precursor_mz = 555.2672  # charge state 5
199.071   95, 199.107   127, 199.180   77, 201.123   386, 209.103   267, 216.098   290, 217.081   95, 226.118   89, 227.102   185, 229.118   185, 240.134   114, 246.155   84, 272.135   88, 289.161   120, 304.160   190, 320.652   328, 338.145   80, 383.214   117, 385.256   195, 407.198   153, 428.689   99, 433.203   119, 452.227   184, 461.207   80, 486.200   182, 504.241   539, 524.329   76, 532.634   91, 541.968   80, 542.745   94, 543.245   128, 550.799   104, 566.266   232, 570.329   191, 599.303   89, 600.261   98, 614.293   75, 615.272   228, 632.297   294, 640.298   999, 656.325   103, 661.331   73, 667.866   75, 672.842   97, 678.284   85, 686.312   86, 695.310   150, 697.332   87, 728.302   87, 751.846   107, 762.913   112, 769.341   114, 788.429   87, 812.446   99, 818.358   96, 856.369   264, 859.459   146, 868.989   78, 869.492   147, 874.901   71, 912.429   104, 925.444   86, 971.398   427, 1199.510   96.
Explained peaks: 304.160 y2 +ER, 433.203 y3 +E, 504.241 y4 +A, 632.297 y5 +Q, 209.103 b2 +AH, 338.145 b3 +E, 686.312 b12^2+, 614.293 y5-18, 615.272 y5-17
What it could be:
  AHEKEFGKVDDDNKPIWMQAEER, 90%
Chemical formula: C120H182N34O40S; Theoretical neutral mass: 2771.2973 Da; Precursor mass error: +0.8 ppm; Cleavages seen: 7 of 22; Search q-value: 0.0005; Neutral mass: 2771.300 Da

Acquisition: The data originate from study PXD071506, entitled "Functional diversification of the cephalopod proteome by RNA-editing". The study covers Homo sapiens and Doryteuthis pealeii. Cleaved with trypsin. Note that the data were acquired on Orbitrap Exploris 480 with HCD fragmentation.